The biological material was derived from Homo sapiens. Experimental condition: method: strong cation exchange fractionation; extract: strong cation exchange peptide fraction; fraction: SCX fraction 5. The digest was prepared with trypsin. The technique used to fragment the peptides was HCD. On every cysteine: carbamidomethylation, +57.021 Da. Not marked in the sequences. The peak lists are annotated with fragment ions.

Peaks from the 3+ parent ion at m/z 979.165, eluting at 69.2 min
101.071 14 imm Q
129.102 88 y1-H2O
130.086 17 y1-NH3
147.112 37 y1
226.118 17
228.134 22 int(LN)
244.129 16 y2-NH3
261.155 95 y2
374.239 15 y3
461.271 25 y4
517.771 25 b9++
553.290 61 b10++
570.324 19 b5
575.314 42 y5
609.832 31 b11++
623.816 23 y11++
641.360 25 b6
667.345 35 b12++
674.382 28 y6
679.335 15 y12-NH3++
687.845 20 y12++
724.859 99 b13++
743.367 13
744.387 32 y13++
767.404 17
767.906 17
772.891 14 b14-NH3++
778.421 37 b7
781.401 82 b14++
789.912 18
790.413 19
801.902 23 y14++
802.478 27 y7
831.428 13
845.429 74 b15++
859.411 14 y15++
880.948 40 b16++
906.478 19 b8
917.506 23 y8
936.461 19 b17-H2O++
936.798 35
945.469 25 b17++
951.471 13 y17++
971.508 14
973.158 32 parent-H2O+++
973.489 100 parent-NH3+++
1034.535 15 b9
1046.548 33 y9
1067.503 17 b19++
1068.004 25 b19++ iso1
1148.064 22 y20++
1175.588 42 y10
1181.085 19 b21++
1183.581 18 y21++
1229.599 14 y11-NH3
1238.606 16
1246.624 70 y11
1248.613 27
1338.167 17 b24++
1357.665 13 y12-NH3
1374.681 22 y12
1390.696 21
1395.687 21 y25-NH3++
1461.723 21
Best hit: KALQEAHQQALDDLQAEEDKVNSLNK
Est. probability: 99%
Formula: C123H203N37O46 | Intensity explained: 87% | Protein: Myosin-3 (MYH3, P11055) | Protein positions: 998-1023 | Protein's organism: Homo sapiens | Measured neutral mass: 2934.473 Da